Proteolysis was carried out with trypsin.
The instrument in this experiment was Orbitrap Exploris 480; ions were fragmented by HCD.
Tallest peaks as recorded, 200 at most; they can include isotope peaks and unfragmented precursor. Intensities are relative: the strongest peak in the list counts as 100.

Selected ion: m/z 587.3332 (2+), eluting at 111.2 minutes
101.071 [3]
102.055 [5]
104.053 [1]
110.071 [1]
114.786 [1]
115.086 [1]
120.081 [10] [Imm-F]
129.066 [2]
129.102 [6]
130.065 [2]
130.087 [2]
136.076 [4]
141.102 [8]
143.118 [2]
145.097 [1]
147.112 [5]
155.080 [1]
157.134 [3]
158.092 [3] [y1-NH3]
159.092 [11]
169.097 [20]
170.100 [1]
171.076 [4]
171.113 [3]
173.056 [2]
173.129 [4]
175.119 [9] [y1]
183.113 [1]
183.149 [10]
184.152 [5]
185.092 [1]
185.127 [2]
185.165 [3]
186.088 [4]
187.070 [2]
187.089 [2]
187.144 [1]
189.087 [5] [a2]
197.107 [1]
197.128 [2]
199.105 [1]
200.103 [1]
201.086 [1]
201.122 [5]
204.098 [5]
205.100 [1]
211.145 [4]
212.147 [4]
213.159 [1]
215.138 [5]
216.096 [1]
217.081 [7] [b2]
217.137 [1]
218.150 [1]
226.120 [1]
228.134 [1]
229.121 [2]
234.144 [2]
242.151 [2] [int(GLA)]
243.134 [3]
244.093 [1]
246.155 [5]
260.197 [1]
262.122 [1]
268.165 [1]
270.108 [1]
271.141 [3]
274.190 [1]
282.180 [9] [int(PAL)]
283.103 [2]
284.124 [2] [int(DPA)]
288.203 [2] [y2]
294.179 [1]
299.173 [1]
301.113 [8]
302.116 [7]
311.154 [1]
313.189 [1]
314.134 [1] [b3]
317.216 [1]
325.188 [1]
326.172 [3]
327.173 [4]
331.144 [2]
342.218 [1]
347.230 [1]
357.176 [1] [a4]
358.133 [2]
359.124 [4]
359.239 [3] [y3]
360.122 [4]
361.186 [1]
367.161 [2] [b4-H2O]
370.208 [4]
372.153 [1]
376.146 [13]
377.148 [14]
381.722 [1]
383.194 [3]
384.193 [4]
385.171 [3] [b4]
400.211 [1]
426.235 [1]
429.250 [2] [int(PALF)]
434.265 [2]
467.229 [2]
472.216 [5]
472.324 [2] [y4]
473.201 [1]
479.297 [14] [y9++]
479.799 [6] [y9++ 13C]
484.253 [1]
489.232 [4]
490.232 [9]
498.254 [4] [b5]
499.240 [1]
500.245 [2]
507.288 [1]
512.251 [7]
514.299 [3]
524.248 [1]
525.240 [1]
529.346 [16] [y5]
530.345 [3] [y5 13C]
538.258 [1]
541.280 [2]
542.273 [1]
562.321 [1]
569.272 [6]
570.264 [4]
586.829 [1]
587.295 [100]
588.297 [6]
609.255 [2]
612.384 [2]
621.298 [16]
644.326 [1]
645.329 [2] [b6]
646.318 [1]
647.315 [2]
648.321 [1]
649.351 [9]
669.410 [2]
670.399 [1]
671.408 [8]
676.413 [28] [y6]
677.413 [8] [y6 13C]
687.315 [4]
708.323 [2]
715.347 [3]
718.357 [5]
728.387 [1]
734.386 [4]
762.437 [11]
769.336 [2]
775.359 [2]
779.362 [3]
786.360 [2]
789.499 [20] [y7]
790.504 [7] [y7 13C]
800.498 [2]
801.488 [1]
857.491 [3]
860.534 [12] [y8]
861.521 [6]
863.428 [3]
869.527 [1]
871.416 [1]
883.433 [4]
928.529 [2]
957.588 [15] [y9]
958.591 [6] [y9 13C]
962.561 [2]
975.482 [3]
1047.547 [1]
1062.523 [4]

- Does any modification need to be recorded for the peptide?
  The answer is no.

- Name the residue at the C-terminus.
  Arginine (R).

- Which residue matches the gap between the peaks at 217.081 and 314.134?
  Subtraction gives 97.053, which matches the residue mass of proline (P) (97.053).

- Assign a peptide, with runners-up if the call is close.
    TDPALFGLALR | 0.99
Probable second peptide in the scan: NAADTLEALEIPYDAR, 3+, precursor 587.96. Ions: b2 186.09, y2 246.16, b4 372.15, b5 473.20, y4 524.25, y5 621.30, y6 734.39, b8 786.36, y7 863.43, y9 1047.55